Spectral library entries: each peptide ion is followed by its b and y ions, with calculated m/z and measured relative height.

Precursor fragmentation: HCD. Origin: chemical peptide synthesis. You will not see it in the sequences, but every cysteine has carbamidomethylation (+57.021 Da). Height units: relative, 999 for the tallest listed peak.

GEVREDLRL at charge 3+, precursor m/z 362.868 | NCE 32
[132.102, 118] (y1)
[187.071, 207] (b2)
[286.145, 34] (b5^2)
[288.203, 999] (y2)
[401.233, 153] (y6^2)
[401.287, 890] (y3)
[450.767, 844] (y7^2)
[515.288, 70] (y8^2)
[516.314, 103] (y4)
[645.357, 184] (y5)

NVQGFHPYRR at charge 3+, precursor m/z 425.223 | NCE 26
[175.119, 43] (y1)
[214.119, 62] (b2)
[296.172, 39] (y4^2)
[342.177, 7] (b3)
[364.701, 24] (y5^2)
[438.235, 16] (y6^2)
[466.746, 334] (y7^2)
[530.775, 999] (y8^2)
[580.310, 101] (y9^2)
[591.336, 32] (y4)

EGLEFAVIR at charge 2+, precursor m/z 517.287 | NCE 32
[175.119, 174] (y1)
[187.071, 194] (b2)
[229.658, 7] (y4^2)
[288.203, 263] (y2)
[300.155, 75] (b3)
[303.192, 16] (y5^2)
[367.713, 2] (y6^2)
[387.271, 283] (y3)
[424.255, 7] (y7^2)
[429.198, 31] (b4)
[458.309, 706] (y4)
[576.266, 3] (b5)
[605.377, 999] (y5)
[647.304, 4] (b6)
[734.420, 551] (y6)
[847.504, 69] (y7)
[904.525, 63] (y8)

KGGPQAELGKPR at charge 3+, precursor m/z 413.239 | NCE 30
[175.119, 129] (y1)
[186.124, 123] (b2)
[229.148, 56] (y4^2)
[234.632, 61] (b5^2)
[243.145, 51] (b3)
[270.150, 46] (b6^2)
[272.172, 349] (y2)
[285.690, 204] (y5^2)
[340.198, 64] (b4)
[385.730, 76] (y7^2)
[400.267, 101] (y3)
[457.288, 999] (y4)
[468.257, 182] (b5)
[498.285, 150] (y9^2)
[526.796, 82] (y10^2)
[539.294, 285] (b6)
[555.307, 367] (y11^2)
[570.372, 615] (y5)
[668.336, 337] (b7)
[699.415, 272] (y6)
[770.452, 200] (y7)
[898.510, 57] (y8)

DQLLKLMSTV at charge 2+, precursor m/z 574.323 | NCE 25
[118.086, 303] (y1)
[219.134, 325] (y2)
[244.093, 999] (b2)
[306.166, 186] (y3)
[357.177, 549] (b3)
[421.744, 29] (b7^2)
[437.206, 42] (y4)
[470.261, 184] (b4)
[515.784, 88] (b9^2)
[550.291, 60] (y5)
[678.385, 289] (y6)
[711.440, 108] (b6)
[791.470, 435] (y7)
[842.480, 273] (b7)
[904.554, 419] (y8)
[929.512, 138] (b8)
[1030.560, 141] (b9)

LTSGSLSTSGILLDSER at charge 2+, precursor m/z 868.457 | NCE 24
[175.119, 65] (y1)
[215.139, 162] (b2)
[302.171, 8] (b3)
[304.162, 38] (y2)
[359.193, 42] (b4)
[391.194, 225] (y3)
[446.225, 191] (b5)
[506.221, 427] (y4)
[559.309, 259] (b6)
[589.307, 12] (y11^2)
[619.305, 373] (y5)
[645.849, 18] (y12^2)
[646.341, 111] (b7)
[689.365, 10] (y13^2)
[717.875, 39] (y14^2)
[732.389, 613] (y6)
[747.388, 128] (b8)
[761.391, 305] (y15^2)
[811.915, 89] (y16^2)
[834.420, 42] (b9)
[845.473, 126] (y7)
[891.442, 49] (b10)
[902.494, 533] (y8)
[989.526, 560] (y9)
[1004.526, 113] (b11)
[1090.574, 552] (y10)
[1117.610, 72] (b12)
[1177.606, 999] (y11)
[1230.694, 42] (b13)
[1290.690, 281] (y12)
[1345.721, 37] (b14)
[1377.722, 108] (y13)
[1434.743, 101] (y14)
[1521.776, 152] (y15)
[1622.823, 10] (y16)

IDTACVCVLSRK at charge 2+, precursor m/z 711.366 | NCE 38
[147.113, 93] (y1)
[229.118, 522] (b2)
[303.214, 69] (y2)
[330.166, 271] (b3)
[381.718, 21] (y6^2)
[390.246, 224] (y3)
[401.203, 44] (b4)
[431.252, 30] (y7^2)
[503.330, 338] (y4)
[511.268, 162] (y8^2)
[546.786, 51] (y9^2)
[561.234, 30] (b5)
[597.310, 91] (y10^2)
[602.398, 260] (y5)
[654.824, 59] (y11^2)
[762.429, 999] (y6)
[861.497, 610] (y7)
[1021.528, 796] (y8)
[1092.565, 334] (y9)
[1193.613, 204] (y10)
[1308.640, 225] (y11)

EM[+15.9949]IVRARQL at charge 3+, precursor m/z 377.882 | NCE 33
[132.102, 73] (y1)
[322.204, 138] (y5^2)
[371.738, 999] (y6^2)
[428.280, 826] (y7^2)
[487.299, 71] (y4)
[501.797, 17] (y8^2)
[645.339, 23] (b5)

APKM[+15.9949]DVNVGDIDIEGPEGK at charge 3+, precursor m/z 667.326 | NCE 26
[147.113, 19] (y1)
[204.134, 88] (y2)
[365.193, 18] (y7^2)
[386.687, 159] (b7^2)
[430.230, 132] (y4)
[436.221, 273] (b8^2)
[464.731, 81] (b9^2)
[479.248, 52] (y9^2)
[487.251, 538] (y5)
[522.245, 776] (b10^2)
[536.761, 15] (y10^2)
[559.254, 23] (b5)
[578.787, 198] (b11^2)
[614.806, 66] (y12^2)
[616.294, 546] (y6)
[636.300, 517] (b12^2)
[658.323, 167] (b6)
[692.842, 69] (b13^2)
[729.378, 378] (y7)
[757.364, 118] (b14^2)
[772.366, 308] (b7)
[785.875, 25] (b15^2)
[844.405, 999] (y8)
[871.434, 158] (b8)
[898.922, 44] (b17^2)
[916.441, 21] (y17^2)
[928.456, 47] (b9)
[957.489, 218] (y9)
[1043.483, 226] (b10)
[1072.516, 256] (y10)
[1129.537, 580] (y11)
[1228.606, 46] (y12)
[1271.594, 69] (b12)

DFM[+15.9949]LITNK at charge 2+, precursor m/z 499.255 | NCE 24
[147.113, 108] (y1)
[261.156, 178] (y2)
[263.103, 318] (b2)
[362.203, 677] (y3)
[368.207, 321] (y6^2)
[410.138, 495] (b3)
[441.741, 240] (y7^2)
[475.287, 384] (y4)
[523.222, 357] (b4)
[588.372, 767] (y5)
[636.306, 141] (b5)
[735.407, 999] (y6)
[737.354, 75] (b6)

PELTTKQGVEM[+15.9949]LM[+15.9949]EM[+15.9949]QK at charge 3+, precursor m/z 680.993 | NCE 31
[147.113, 218] (y1)
[227.103, 999] (b2)
[275.171, 55] (y2)
[340.187, 167] (b3)
[422.207, 91] (y3)
[441.234, 105] (b4)
[542.282, 99] (b5)
[542.288, 99] (b10^2)
[551.249, 169] (y4)
[615.805, 118] (b11^2)
[698.285, 128] (y5)
[750.349, 72] (y12^2)
[800.873, 218] (y13^2)
[810.386, 78] (b14^2)
[811.369, 164] (y6)
[851.396, 221] (y14^2)
[907.938, 420] (y15^2)
[958.404, 109] (y7)
[972.460, 247] (y16^2)
[1087.447, 94] (y8)